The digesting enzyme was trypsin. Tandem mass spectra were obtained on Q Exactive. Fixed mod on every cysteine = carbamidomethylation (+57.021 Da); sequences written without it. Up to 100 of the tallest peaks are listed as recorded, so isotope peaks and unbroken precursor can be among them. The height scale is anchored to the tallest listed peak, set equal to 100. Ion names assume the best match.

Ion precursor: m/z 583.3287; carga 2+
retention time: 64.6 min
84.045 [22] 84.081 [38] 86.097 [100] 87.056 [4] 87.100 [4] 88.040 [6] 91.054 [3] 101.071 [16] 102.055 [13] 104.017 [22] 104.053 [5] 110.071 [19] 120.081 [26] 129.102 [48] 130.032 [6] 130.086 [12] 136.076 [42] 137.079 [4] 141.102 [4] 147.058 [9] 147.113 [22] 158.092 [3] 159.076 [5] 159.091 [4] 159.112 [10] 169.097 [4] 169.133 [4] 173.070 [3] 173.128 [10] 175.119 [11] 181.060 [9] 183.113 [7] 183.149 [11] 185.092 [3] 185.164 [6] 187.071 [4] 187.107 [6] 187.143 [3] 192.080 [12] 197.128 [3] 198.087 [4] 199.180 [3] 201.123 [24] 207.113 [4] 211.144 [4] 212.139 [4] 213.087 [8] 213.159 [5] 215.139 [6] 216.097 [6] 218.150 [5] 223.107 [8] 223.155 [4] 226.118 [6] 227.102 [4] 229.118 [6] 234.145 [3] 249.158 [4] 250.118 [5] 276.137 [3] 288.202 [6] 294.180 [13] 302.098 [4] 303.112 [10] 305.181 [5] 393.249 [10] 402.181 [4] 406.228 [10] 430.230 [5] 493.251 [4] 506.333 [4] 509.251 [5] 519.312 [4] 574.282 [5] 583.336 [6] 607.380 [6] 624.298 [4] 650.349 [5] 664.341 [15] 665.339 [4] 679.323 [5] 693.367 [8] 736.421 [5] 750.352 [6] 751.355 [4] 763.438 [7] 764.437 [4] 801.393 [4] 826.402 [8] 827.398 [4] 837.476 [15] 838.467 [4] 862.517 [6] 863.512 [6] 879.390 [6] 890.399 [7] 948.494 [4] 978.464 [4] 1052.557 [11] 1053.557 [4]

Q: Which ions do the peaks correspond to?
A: 147.113 is y1 | 294.180 is y2 | 393.249 is y3 | 506.333 is y4 | 607.380 is y5 | 736.421 is y6 | 837.476 is y7 | 1052.557 is y9 | 201.123 is b2 | 430.230 is b4 | 129.102 is y1-H2O | 130.086 is y1-NH3 | 948.494 is y8-NH3 | 183.113 is b2-H2O | 173.128 is a2 | 84.045 is immonium E-H2O | 84.081 is immonium K-NH3 | 86.097 is immonium L/I | 101.071 is immonium Q | 102.055 is immonium E | 120.081 is immonium F | 87.100 is immonium L/I iso1 | 1053.557 is y9 iso1

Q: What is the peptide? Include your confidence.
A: {"ISQTETIVFK": "99%"}